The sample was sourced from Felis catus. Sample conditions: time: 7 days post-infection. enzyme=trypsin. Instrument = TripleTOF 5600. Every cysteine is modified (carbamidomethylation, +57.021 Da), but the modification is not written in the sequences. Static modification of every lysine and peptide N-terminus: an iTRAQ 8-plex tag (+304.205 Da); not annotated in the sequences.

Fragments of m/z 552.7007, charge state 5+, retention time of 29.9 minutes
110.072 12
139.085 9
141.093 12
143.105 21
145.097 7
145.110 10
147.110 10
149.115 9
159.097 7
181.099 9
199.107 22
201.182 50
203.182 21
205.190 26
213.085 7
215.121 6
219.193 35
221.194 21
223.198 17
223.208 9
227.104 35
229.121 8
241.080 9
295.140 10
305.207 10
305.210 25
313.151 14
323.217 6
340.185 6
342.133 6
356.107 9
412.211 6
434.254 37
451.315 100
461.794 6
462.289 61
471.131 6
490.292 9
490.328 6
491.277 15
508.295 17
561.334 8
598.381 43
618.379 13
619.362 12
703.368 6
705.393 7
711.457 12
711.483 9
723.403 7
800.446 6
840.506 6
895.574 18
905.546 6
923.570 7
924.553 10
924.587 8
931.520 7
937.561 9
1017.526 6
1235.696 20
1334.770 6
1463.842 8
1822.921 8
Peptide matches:
- EGKPTNVEEDDPELFK (0.99)
PTMs: only the fixed ones | Chemical formula: C101[13C]21H195N28[15N]3O40 | Error: -4.4 ppm | Share of listed intensity explained: 44% | Backbone bonds with an ion: 12 of 15 | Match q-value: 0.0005 | Taxon: Felis catus | Neutral mass: 2758.467 Da | Stretches of unproven order: P4-T5, E9-D11
Fragment assignments:
295.14,PTN-H2O internal
305.21,cleaved tag
313.15,PTN internal
340.19,PEL internal
434.25,b1
451.32,y1
462.29,b3++
491.28,b2
561.33,b5++
598.38,y2
711.46,y3
723.40,b8-H2O++
840.51,y4
895.57,a3
905.55,b3-H2O
923.57,b3
937.56,y5
1235.70,b6
1334.77,b7
1463.84,b8
1822.92,b11